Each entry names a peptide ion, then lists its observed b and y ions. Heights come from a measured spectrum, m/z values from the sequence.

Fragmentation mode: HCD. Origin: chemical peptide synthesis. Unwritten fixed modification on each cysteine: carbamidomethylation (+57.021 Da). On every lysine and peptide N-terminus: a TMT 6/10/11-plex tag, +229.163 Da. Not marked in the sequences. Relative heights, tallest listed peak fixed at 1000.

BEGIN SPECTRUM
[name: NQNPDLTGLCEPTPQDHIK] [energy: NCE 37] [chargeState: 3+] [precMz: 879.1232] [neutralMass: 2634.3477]
m/e	RelativeIntensity	ion
313.713	110	y3^2
344.213	170	b1
371.226	70	y4^2
376.276	860	y1
435.256	50	y5^2
472.272	270	b2
483.782	940	y6^2
489.360	550	y2
534.306	80	y7^2
582.832	110	y8^2
586.315	930	b3
626.419	730	y3
647.354	10	y9^2
683.367	60	b4
727.369	20	y10^2
741.446	320	y4
798.394	1000	b5
812.422	40	y12^2
869.504	70	y5
911.478	370	b6
966.557	690	y6
1012.526	270	b7
1025.527	50	y16^2
1067.605	90	y7
1069.548	520	b8
1164.657	350	y8
1182.632	250	b9
1293.700	20	y9
1342.662	70	b10
1453.731	40	y10
1471.705	130	b11
1623.836	20	y12
END SPECTRUM

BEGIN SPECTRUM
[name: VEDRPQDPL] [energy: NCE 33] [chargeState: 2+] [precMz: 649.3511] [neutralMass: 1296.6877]
m/e	RelativeIntensity	ion
229.155	60	y2
329.239	20	b1
365.208	20	b4^2
458.281	20	b2
477.764	10	b6^2
535.277	1000	b7^2
569.293	10	y5
573.308	60	b3
725.394	30	y6
729.409	10	b4
840.421	10	y7
END SPECTRUM

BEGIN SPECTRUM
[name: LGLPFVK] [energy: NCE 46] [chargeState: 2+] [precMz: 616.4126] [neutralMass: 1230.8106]
m/e	RelativeIntensity	ion
343.254	400	b1
376.276	450	y1
400.276	1000	b2
475.344	250	y2
513.360	440	b3
610.413	30	b4
622.413	130	y3
719.465	490	y4
757.481	90	b5
832.549	20	y5
856.549	20	b6
889.571	60	y6
END SPECTRUM

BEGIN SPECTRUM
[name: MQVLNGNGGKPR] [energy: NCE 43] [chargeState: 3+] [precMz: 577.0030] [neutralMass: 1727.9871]
m/e	RelativeIntensity	ion
175.119	190	y1
272.172	300	y2
343.729	40	y4^2
361.211	540	b1
372.240	80	y5^2
429.261	20	y6^2
457.772	70	y7^2
489.269	1000	b2
514.794	60	y8^2
588.338	570	b3
620.870	50	y10^2
629.430	10	y3
684.899	50	y11^2
701.422	170	b4
729.419	50	b10^2
743.473	80	y5
777.945	70	b11^2
815.465	60	b5
857.515	40	y6
872.486	60	b6
914.537	120	y7
986.529	40	b7
1028.580	190	y8
1100.572	30	b9
1141.664	140	y9
1240.732	50	y10
END SPECTRUM

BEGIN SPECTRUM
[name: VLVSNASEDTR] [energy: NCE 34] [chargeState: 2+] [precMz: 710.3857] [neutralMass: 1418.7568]
m/e	RelativeIntensity	ion
175.119	60	y1
276.167	1000	y2
329.239	240	b1
391.194	40	y3
442.323	160	b2
541.391	120	b3
607.268	10	y5
628.423	40	b4
678.305	10	y6
742.466	40	b5
792.348	10	y7
813.503	40	b6
879.380	60	y8
900.535	20	b7
978.449	50	y9
1029.578	20	b8
1091.533	90	y10
1144.605	200	b9
END SPECTRUM

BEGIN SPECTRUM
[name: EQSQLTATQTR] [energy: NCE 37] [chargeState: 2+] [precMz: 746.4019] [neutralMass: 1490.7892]
m/e	RelativeIntensity	ion
175.119	760	y1
276.167	150	y2
359.213	1000	b1
404.225	110	y3
459.754	20	y8^2
487.271	580	b2
505.273	170	y4
574.303	340	b3
576.310	240	y5
677.358	380	y6
702.362	890	b4
790.442	310	y7
815.446	670	b5
916.494	500	b6
918.500	260	y8
987.531	440	b7
1005.532	510	y9
1088.578	240	b8
1133.591	600	y10
1216.637	120	b9
1317.685	230	b10
END SPECTRUM

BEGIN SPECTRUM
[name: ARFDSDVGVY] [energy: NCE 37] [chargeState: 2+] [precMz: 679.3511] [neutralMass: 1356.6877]
m/e	RelativeIntensity	ion
182.081	160	y1
281.150	40	y2
301.207	10	b1
403.722	30	b5^2
457.308	30	b2
461.235	1000	b6^2
510.769	120	b7^2
539.280	580	b8^2
588.814	100	b9^2
719.404	80	b4
806.436	20	b5
921.463	460	b6
1020.531	70	b7
1077.553	440	b8
1176.621	20	b9
END SPECTRUM

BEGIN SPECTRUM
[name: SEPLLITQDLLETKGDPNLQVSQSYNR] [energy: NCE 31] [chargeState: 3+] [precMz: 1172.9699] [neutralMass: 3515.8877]
m/e	RelativeIntensity	ion
446.245	308	b2
769.466	154	b5
882.550	154	b6
968.508	77	y15^2
1020.603	77	b14^2
1106.627	1000	b16^2
1146.113	154	y18^2
1226.683	154	b9
1305.655	692	y11
END SPECTRUM

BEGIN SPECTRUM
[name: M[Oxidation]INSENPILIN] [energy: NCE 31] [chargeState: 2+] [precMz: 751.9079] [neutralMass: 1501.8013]
m/e	RelativeIntensity	ion
133.061	50	y1
246.145	60	y2
490.290	20	b2
569.366	20	y5
604.333	50	b3
691.365	40	b4
820.407	150	b5
934.450	1000	b6
1031.503	20	b7
1144.587	150	b8
1257.671	80	b9
END SPECTRUM

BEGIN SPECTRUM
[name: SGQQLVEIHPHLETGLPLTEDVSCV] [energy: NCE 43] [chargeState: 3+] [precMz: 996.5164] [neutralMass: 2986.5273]
m/e	RelativeIntensity	ion
118.086	20	y1
278.117	440	y2
317.202	100	b1
365.149	90	y3
374.224	90	b2
502.282	240	b3
611.343	210	b9^2
630.341	500	b4
659.869	60	b10^2
728.399	390	b11^2
743.425	470	b5
784.941	170	b12^2
842.493	360	b6
849.462	190	b13^2
899.986	40	b14^2
928.497	310	b15^2
971.536	1000	b7
985.039	140	b16^2
1033.565	10	b17^2
1084.620	520	b8
1221.679	360	b9
1455.791	10	b11
END SPECTRUM

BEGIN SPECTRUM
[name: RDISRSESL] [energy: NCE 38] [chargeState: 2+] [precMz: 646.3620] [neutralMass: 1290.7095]
m/e	RelativeIntensity	ion
132.102	70	y1
219.134	280	y2
386.271	550	b1
429.261	490	b5^2
472.777	70	b6^2
501.298	670	b2
537.299	1000	b7^2
580.815	700	b8^2
614.382	50	b3
678.342	220	y6
701.414	50	b4
791.426	660	y7
906.453	620	y8
END SPECTRUM

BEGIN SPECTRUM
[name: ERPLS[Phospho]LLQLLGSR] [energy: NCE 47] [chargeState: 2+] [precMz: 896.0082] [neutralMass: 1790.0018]
m/e	RelativeIntensity	ion
175.119	1000	y1
262.151	100	y2
319.172	200	y3
359.213	680	b1
432.257	390	y4
515.314	440	b2
545.341	230	y5
673.399	150	y6
786.483	130	y7
899.567	140	y8
END SPECTRUM

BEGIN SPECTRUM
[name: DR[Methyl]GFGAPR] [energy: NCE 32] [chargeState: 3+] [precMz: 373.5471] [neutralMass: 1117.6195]
m/e	RelativeIntensity	ion
136.589	60	y2^2
172.108	210	y3^2
175.119	330	y1
258.161	200	b2^2
272.172	430	y2
274.153	30	y5^2
286.671	40	b3^2
302.664	350	y6^2
343.209	170	y3
345.197	270	b1
360.206	30	b4^2
387.722	410	y7^2
388.716	320	b5^2
400.230	1000	y4
424.235	590	b6^2
472.761	50	b7^2
547.299	150	y5
604.320	230	y6
776.425	20	b5
847.462	40	b6
END SPECTRUM

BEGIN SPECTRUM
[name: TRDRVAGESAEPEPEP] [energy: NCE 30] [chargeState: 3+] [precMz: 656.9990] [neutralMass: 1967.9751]
m/e	RelativeIntensity	ion
116.071	320	y1
245.113	10	y2
342.166	180	y3
557.812	20	b8^2
568.261	20	y5
602.346	10	b3
636.847	20	b10^2
701.368	310	b11^2
749.894	20	b12^2
814.416	1000	b13^2
862.942	20	b14^2
927.463	570	b15^2
END SPECTRUM